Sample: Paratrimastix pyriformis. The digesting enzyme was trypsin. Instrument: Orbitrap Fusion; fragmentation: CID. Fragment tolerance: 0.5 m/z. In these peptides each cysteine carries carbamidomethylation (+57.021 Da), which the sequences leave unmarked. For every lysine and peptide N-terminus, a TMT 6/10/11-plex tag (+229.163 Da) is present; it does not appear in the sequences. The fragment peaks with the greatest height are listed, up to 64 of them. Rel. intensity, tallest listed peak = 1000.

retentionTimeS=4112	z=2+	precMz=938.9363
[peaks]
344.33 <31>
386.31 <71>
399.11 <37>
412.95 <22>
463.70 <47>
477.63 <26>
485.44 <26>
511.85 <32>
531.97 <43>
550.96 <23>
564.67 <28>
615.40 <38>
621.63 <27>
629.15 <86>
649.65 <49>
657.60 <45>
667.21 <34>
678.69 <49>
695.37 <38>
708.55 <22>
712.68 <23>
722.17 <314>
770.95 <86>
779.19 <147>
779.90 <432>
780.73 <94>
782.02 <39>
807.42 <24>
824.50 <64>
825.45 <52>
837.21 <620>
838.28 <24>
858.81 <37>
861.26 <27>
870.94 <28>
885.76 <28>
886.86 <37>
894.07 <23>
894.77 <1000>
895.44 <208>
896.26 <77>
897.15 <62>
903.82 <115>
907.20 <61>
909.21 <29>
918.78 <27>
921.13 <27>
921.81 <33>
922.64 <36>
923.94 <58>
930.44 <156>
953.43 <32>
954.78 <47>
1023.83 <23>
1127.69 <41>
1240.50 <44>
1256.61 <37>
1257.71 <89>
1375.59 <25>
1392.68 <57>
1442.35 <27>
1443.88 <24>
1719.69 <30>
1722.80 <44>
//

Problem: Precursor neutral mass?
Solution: The calculation (m/z − 1.00728) × 2 returns 1875.858 Da.

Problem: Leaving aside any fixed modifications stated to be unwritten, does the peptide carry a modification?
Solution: No, nothing to report.

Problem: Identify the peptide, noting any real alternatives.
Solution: RVPLEESSEGEDDDA
Chance of being right: 99%

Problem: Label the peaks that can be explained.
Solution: 386.31 [b1] | 485.44 [b2] | 629.15 [b9++] | 695.37 [b4] | 722.17 [b11++] | 779.19 [b12++] | 807.42 [b5-NH3] | 824.50 [b5] | 837.21 [y8] | 838.28 [y8 isotope] | 894.77 [b14++] | 953.43 [b6] | 1127.69 [b8] | 1256.61 [b9] | 1392.68 [y13]

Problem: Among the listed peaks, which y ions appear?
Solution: y8 and y13.